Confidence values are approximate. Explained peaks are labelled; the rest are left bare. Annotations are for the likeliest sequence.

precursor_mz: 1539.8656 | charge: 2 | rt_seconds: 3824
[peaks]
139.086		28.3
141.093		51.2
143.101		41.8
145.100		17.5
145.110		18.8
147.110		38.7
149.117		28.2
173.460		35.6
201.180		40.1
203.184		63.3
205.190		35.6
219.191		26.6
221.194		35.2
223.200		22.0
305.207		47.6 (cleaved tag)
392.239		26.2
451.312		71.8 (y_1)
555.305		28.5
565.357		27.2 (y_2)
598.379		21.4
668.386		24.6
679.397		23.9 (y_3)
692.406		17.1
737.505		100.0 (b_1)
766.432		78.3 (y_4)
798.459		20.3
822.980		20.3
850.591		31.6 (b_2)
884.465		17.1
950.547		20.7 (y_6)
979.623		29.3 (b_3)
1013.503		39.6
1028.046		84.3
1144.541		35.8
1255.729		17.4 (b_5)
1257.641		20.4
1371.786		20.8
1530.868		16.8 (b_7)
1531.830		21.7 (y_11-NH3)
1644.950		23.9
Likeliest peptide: [iTRAQ8plex]-K[iTRAQ8plex]IEFEQFLPM[Oxidation]LQAISNNK[iTRAQ8plex]
Probability: 99%
Modifications: an iTRAQ 8-plex tag on the N-terminus, an iTRAQ 8-plex tag on K1, oxidation on M10 and an iTRAQ 8-plex tag on K18
Error: -6.0 ppm
Share of listed intensity explained: 36%
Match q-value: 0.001

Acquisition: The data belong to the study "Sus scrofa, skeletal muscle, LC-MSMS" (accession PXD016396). Source species: Sus scrofa domesticus. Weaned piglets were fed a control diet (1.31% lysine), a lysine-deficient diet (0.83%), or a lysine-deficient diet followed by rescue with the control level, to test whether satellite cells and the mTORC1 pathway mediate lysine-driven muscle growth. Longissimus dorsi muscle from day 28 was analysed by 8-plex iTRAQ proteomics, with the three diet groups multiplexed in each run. Sample conditions: run type: fraction series; strain: Duroc x Landrace x Large White crossbred; material: longissimus dorsi skeletal muscle; multiplexed diets: control (1.31% lysine), lysine deficiency (0.83% lysine), lysine rescue, pooled reference; fraction: 12. Protease: trypsin. The measurements used Orbitrap Fusion as the mass spectrometer and HCD for fragmentation.